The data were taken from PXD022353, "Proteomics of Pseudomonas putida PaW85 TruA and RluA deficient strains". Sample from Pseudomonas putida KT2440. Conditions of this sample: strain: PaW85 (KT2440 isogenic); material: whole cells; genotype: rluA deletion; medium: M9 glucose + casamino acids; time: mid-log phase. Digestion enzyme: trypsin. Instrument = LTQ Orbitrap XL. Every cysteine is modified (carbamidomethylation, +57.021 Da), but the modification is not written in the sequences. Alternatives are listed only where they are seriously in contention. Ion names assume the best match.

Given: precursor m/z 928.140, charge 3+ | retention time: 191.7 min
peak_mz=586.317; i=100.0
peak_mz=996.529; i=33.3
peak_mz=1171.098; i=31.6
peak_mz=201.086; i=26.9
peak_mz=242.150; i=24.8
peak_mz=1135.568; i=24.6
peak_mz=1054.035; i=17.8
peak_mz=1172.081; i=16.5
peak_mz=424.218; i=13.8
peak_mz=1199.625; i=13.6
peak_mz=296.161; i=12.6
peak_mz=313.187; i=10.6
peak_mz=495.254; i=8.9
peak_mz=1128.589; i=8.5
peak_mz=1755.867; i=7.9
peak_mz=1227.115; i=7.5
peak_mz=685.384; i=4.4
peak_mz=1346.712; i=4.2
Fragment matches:
- 201.086: b2
- 242.150: LQ internal
- 296.161: b3-H2O
- 313.187: ALQ internal
- 424.218: b4-H2O
- 495.254: b5-H2O
- 586.317: y6
- 685.384: y7
- 996.529: y20^2
- 1054.035: y21^2
- 1128.589: y12
- 1135.568: y22^2
- 1171.098: y23^2
- 1199.625: y13
Best candidate: EALQAYDGPQLHLFAGSDALVPAEAAK (probable, 90%)
Calculated mass: 2781.3974 Da